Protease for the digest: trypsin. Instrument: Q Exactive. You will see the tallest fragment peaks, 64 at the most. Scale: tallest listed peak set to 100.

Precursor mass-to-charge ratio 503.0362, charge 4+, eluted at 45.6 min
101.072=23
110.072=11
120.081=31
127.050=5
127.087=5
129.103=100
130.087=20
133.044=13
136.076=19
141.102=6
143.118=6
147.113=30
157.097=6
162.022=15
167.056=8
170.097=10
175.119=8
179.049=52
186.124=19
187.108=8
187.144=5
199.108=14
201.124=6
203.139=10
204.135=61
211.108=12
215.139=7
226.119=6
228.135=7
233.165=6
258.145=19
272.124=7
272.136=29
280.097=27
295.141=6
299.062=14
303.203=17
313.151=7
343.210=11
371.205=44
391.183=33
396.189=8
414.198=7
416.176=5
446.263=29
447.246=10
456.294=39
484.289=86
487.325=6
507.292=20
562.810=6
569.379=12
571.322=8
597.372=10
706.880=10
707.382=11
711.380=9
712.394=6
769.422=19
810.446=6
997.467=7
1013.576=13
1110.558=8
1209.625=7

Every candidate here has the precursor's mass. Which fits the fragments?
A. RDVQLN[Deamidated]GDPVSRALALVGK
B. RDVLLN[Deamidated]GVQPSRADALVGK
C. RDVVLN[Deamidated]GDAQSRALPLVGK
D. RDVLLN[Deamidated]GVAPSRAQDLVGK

The answer is B, RDVLLN[Deamidated]GVQPSRADALVGK.

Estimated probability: 0.99
Ions assigned: imm(Q) (101.072) | y1-H2O+ (129.103) | y1-NH3+ (130.087) | y1+ (147.113) | y2-H2O+ (186.124) | y2-NH3+ (187.108) | y2+ (204.135) | int. N[Deamidated]GV (272.124) | b2+ (272.136) | int. QPS-H2O (295.141) | y3+ (303.203) | int. QPS (313.151) | a3+ (343.210) | b3+ (371.205) | a4+ (456.294) | b4+ (484.289) | y5+ (487.325) | y10++ (507.292) | y11-NH3++ (562.810) | a5+ (569.379) | y11++ (571.322) | b5+ (597.372) | y14++ (706.880) | y14++ iso1 (707.382) | b6+ (712.394) | b7+ (769.422) | y10+ (1013.576)